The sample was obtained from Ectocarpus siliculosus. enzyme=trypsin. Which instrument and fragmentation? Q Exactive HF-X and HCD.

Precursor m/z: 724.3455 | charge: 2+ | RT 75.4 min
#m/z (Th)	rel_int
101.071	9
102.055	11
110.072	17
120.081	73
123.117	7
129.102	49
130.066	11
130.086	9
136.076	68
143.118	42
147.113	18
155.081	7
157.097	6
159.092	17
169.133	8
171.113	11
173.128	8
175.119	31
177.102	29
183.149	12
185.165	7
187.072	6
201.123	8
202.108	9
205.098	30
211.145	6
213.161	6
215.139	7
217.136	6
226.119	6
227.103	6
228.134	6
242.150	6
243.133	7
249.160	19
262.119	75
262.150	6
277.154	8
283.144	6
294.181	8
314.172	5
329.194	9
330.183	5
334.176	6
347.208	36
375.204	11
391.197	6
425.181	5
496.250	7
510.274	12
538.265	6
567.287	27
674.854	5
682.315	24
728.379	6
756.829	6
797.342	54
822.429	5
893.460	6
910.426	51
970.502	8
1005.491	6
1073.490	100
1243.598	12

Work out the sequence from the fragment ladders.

Precursor m/z = 724.3455, charge = 2+, neutral mass = 1446.676 Da.

The y series goes from the C-terminus, and its starting value is water plus a proton (19.018):
y1 175.119: +156.101 = R
y2 262.150: +87.031 = S
y4 496.250: +234.100 = possibly A + Y, or F + S, or H + P (order not shown)
y5 567.287: +71.037 = A
y6 682.315: +115.028 = D
y7 797.342: +115.027 = D
y8 910.426: +113.084 = L/I
y9 1073.490: +163.064 = Y
y11 1243.598: +170.108 = possibly A + V, or G + L/I (order not shown)
Between the last y ion and the whole peptide (MH+): 204.09 = possibly F + G (order not shown)

We read the b series from the N-terminus, starting from a proton (1.007):
b2 205.098: +204.091 = possibly F + G (order not shown)
b3 262.119: +57.021 = G
b4 375.204: +113.085 = L/I
b5 538.265: +163.061 = Y

Reading, N- to C-terminus: {204.091}GLYLDDA{234.100}SR (unresolved stretches are given as masses). Each L may be isoleucine.

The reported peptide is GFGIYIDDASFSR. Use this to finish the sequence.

- GF: calculated 204.090, observed 204.091
- SF: calculated 234.100, observed 234.100
Its calculated mass is 1446.678 Da, and the precursor gives 1446.676.

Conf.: 99%
Fragment assignments: immonium F 120.081, immonium Y 136.076, int GI-CO 143.118, int GI 171.113, y1 175.119, a2 177.102, int DA 187.072, b2 205.098, int IY-CO 249.160, b3 262.119, y2 262.150, int IY 277.154, int GIY 334.176, a4 347.208, b4 375.204, y4 496.250, a5 510.274, b5 538.265, y5 567.287, y6 682.315, y7 797.342, y8 910.426, y9 1073.490, y11 1243.598